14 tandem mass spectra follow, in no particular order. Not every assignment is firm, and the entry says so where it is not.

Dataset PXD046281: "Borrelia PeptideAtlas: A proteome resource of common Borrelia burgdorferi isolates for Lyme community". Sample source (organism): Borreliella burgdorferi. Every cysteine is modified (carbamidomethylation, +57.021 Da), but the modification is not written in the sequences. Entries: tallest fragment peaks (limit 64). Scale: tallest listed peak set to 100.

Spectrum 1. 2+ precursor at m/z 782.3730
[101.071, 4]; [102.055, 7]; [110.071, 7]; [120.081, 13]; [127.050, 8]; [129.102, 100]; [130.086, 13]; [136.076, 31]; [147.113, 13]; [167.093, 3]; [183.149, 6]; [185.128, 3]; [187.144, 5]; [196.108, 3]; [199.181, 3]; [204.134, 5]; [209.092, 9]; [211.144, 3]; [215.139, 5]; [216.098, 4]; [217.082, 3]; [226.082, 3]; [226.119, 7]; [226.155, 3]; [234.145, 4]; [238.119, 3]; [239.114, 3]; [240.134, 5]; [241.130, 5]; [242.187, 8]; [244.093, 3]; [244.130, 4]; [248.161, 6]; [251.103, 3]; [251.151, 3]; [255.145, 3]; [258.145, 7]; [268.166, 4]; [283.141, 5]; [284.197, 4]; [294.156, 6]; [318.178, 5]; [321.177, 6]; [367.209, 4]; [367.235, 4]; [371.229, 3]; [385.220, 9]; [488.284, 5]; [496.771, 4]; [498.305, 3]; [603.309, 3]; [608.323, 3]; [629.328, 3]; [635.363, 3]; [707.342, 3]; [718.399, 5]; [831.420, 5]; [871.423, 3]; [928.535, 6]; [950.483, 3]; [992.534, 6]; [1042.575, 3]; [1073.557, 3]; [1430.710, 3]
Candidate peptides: none found
Observed mass: 1562.731 Da

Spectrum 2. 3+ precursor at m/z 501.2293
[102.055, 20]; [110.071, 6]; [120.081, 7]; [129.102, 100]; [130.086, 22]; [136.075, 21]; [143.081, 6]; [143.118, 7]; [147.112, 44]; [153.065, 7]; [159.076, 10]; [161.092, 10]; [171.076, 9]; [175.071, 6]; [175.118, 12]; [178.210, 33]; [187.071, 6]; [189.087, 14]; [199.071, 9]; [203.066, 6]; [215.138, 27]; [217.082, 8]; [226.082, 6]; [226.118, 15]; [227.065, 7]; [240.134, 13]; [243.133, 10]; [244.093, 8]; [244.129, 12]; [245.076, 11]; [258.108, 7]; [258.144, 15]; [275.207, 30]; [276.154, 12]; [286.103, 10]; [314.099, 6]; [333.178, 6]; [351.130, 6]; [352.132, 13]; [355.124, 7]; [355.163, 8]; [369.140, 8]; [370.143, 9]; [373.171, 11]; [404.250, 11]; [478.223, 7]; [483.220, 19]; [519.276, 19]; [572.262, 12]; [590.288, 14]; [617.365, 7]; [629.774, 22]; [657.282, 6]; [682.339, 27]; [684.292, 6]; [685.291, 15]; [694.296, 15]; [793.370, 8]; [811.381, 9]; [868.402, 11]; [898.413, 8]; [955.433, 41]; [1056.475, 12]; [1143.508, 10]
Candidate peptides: no reliable match
Observed mass: 1500.666 Da

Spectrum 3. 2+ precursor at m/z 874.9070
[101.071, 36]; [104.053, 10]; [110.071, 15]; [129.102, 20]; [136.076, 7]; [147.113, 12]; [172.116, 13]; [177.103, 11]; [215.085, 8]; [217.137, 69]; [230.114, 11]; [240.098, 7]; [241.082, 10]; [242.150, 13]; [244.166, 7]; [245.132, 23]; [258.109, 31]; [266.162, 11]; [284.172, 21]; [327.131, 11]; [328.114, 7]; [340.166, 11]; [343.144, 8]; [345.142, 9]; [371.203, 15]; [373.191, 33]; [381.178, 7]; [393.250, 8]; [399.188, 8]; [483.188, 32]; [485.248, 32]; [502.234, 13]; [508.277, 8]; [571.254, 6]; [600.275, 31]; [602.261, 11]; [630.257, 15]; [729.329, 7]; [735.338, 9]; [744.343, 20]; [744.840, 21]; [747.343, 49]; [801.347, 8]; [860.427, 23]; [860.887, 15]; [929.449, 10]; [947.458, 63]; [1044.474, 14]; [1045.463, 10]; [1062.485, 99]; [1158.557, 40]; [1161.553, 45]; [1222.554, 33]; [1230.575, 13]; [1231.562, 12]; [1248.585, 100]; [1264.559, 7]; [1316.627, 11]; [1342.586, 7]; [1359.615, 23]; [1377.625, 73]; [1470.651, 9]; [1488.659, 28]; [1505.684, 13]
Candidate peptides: not identified
Observed mass: 1747.799 Da

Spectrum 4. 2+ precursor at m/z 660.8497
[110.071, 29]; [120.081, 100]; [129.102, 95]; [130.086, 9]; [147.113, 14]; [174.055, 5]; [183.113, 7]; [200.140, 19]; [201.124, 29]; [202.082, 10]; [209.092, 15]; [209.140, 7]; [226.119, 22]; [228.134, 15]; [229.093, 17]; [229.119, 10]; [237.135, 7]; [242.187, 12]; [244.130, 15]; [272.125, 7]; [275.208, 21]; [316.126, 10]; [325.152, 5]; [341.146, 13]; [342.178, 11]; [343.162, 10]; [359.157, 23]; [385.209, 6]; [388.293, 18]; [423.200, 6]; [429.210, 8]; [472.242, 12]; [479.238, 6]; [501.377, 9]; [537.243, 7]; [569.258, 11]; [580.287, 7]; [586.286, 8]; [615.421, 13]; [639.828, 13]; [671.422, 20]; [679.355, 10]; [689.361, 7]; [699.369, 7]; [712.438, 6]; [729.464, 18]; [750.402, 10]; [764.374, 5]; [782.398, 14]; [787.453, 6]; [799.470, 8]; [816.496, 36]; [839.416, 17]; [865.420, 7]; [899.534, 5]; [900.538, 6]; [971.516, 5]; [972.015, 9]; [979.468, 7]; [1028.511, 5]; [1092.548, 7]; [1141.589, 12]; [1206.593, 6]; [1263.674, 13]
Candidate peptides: unassigned
Observed mass: 1319.685 Da

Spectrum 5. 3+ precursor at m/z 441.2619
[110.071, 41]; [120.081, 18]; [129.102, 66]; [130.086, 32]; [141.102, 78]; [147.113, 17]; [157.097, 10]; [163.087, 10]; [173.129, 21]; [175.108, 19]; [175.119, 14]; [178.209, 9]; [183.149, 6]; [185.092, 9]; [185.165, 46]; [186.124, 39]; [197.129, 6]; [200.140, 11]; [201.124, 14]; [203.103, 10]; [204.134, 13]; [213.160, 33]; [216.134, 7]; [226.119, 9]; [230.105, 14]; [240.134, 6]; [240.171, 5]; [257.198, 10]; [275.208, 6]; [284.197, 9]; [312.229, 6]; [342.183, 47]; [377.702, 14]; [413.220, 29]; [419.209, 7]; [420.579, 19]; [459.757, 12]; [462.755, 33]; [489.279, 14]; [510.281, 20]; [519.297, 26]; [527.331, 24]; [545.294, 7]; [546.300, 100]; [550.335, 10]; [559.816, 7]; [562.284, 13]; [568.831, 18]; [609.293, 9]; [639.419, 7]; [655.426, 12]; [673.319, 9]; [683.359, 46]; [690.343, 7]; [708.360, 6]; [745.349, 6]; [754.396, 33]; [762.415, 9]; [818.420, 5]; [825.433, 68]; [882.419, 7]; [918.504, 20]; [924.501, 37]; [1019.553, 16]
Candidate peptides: unassigned
Observed mass: 1320.764 Da

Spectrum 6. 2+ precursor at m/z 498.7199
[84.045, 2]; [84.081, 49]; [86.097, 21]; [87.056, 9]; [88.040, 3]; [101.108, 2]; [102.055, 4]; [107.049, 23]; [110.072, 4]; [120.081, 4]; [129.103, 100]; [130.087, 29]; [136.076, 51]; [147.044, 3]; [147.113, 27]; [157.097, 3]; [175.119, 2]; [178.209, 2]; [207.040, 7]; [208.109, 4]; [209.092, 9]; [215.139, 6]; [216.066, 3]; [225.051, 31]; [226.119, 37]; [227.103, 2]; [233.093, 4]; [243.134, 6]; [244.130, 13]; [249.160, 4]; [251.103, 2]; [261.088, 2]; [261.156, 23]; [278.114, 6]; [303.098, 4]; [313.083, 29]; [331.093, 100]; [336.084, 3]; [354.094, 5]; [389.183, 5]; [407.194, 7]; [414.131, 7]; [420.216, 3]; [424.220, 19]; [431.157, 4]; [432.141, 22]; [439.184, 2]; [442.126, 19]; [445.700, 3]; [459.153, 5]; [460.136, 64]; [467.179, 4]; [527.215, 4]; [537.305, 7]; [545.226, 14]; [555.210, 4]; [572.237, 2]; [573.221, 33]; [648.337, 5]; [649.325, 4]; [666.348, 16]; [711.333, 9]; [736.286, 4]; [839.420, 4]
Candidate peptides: unidentified
Observed mass: 995.425 Da

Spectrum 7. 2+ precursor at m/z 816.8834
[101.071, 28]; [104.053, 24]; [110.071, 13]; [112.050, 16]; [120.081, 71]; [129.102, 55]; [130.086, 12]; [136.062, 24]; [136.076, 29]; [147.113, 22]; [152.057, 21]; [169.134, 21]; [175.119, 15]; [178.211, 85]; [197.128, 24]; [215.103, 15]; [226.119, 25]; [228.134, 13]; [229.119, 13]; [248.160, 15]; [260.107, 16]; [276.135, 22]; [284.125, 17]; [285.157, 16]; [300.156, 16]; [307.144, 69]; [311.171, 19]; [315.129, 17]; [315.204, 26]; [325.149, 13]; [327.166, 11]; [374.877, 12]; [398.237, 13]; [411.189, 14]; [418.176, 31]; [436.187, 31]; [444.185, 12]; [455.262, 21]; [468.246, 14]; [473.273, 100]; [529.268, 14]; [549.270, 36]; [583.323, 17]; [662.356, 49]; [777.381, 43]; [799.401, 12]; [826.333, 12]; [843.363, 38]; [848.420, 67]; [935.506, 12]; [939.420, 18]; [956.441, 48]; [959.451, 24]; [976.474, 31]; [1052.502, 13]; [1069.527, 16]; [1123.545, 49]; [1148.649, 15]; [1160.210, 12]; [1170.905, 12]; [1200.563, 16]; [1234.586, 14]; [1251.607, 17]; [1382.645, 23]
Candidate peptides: no reliable match
Observed mass: 1631.752 Da

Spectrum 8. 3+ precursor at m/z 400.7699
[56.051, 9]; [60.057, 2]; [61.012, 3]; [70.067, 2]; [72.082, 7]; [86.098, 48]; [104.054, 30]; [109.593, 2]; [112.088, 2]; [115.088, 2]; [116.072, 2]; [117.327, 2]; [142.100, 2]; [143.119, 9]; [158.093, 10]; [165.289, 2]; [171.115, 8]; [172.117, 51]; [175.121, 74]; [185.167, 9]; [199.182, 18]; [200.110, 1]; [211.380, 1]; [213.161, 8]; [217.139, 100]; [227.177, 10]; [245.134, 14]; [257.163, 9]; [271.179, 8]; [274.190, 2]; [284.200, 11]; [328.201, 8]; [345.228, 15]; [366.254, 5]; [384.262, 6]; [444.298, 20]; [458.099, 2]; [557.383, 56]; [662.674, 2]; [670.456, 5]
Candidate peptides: unassigned
Observed mass: 1199.288 Da

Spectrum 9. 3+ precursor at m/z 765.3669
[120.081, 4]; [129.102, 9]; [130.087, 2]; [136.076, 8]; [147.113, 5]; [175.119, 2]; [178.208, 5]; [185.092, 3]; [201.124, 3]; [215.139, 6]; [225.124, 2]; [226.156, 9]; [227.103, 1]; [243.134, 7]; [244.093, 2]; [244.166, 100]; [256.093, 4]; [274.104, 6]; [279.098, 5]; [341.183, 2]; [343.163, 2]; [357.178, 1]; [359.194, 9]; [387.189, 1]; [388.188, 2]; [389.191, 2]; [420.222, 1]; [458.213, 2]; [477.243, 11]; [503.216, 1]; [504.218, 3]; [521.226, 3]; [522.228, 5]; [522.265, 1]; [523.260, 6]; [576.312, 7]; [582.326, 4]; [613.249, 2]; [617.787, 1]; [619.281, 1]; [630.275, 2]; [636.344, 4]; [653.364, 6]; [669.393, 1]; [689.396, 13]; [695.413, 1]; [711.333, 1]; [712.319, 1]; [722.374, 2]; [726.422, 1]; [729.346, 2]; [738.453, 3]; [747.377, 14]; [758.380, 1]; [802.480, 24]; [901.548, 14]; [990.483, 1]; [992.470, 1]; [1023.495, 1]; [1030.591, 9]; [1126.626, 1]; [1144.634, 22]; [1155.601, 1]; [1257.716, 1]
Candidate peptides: not identified
Observed mass: 2293.079 Da

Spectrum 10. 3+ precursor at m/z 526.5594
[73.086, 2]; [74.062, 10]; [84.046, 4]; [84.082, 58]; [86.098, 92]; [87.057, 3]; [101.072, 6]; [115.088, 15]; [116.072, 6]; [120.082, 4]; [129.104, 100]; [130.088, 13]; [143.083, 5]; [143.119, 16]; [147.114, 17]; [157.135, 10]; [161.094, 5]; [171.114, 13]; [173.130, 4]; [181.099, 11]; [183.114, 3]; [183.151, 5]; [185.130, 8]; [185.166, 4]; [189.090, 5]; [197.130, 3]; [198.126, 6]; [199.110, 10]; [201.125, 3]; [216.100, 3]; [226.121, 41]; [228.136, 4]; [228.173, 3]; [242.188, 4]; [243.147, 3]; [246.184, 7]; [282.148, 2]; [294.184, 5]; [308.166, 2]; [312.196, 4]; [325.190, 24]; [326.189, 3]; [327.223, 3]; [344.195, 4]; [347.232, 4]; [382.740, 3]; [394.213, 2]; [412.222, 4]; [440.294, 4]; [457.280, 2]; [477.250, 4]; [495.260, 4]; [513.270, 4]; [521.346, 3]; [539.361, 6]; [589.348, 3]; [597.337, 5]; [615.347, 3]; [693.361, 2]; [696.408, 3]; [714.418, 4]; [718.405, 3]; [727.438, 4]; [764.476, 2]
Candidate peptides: unassigned
Observed mass: 1576.656 Da

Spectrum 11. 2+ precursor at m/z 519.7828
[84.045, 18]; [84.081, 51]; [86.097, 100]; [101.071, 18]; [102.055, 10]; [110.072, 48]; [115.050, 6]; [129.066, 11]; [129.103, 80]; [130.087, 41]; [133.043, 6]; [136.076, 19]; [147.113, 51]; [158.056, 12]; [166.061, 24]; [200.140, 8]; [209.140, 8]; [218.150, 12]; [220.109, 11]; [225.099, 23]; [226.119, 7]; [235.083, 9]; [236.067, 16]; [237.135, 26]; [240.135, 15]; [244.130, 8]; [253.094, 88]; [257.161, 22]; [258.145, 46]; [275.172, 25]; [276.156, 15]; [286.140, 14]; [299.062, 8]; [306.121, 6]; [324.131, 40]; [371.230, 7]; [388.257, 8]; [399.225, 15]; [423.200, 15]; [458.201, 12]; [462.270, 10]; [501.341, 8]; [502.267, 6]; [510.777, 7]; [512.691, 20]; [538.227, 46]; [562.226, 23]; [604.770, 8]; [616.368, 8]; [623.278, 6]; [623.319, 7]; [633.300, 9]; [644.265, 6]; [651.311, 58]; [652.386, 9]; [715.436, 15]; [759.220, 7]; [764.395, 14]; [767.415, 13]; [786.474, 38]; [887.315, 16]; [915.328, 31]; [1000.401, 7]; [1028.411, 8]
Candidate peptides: unassigned
Observed mass: 1037.551 Da

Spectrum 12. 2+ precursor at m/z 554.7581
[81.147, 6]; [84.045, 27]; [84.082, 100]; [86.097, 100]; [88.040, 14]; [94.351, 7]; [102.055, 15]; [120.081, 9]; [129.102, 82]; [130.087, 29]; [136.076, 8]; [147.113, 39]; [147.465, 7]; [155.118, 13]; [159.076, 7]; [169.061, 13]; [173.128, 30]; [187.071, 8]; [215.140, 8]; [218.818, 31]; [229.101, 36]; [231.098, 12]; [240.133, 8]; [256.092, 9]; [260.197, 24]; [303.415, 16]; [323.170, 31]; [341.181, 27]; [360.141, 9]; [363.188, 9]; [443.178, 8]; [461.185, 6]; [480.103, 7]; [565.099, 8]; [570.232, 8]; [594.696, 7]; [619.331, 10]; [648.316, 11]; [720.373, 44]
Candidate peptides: no peptide assigned
Observed mass: 1107.502 Da

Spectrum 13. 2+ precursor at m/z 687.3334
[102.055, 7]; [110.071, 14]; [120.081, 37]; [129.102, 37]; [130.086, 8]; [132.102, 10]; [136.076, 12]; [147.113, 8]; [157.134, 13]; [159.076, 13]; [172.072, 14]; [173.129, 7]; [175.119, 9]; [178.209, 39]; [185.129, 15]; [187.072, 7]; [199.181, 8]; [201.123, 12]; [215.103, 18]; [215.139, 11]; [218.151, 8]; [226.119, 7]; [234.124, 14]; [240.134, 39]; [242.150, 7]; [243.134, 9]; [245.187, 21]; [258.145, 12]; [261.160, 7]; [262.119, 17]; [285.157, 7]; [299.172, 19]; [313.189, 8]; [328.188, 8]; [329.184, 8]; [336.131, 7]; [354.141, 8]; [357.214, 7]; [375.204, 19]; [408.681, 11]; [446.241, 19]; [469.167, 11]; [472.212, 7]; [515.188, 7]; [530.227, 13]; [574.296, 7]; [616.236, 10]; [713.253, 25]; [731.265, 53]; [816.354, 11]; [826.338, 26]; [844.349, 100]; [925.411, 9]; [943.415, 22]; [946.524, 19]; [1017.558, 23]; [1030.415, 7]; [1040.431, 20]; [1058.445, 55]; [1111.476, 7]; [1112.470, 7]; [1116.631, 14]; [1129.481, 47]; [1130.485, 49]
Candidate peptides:
* KM[Oxidation]KS[Phospho]VCIN[Deamidated]AIL (confidence 99%)
Observed mass: 1372.652 Da
Stretches of unproven order: K1-I7
Explained peaks:
m/z 132.10: y1
m/z 245.19: y2
m/z 472.21: b7++
m/z 574.30: y10-H3PO4++
m/z 925.41: b7-H2O
m/z 943.42: b7
m/z 1040.43: b8-H2O
m/z 1058.45: b8
m/z 1111.48: b9-H2O
m/z 1112.47: b9-H2O 13C
m/z 1129.48: b9
m/z 1130.49: b9 13C

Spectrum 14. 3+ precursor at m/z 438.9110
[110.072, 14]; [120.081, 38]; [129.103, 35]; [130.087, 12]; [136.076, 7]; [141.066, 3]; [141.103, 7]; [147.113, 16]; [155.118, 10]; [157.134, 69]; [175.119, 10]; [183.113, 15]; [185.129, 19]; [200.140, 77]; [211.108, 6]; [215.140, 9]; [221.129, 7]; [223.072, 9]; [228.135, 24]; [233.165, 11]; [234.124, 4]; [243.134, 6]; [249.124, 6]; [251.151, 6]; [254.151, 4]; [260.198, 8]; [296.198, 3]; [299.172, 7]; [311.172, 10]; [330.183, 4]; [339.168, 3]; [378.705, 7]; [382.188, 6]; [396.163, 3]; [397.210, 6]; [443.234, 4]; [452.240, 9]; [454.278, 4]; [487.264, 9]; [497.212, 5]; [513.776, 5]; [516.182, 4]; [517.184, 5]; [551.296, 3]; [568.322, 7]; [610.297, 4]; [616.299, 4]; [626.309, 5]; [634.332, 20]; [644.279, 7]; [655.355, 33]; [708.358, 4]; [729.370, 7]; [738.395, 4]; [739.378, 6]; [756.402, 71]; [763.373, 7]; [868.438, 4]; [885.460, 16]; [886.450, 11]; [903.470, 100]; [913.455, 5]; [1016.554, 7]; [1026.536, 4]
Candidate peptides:
* NIALIIT[Phospho]VYSK (confidence 70%)
* NIALIITVY[Phospho]SK (confidence 25%)
The peaks do not settle the modification site.
Observed mass: 1313.711 Da
Explained peaks for the leading candidate:
m/z 129.10: y1-H2O
m/z 130.09: y1-NH3
m/z 136.08: Y immonium
m/z 147.11: y1
m/z 200.14: a2
m/z 211.11: b2-NH3
m/z 228.14: b2
m/z 299.17: b3
m/z 397.21: y3
m/z 443.23: y7-H2O++
m/z 452.24: y7++
m/z 885.46: y7-H2O
m/z 886.45: y7-NH3
m/z 903.47: y7
m/z 1016.55: y8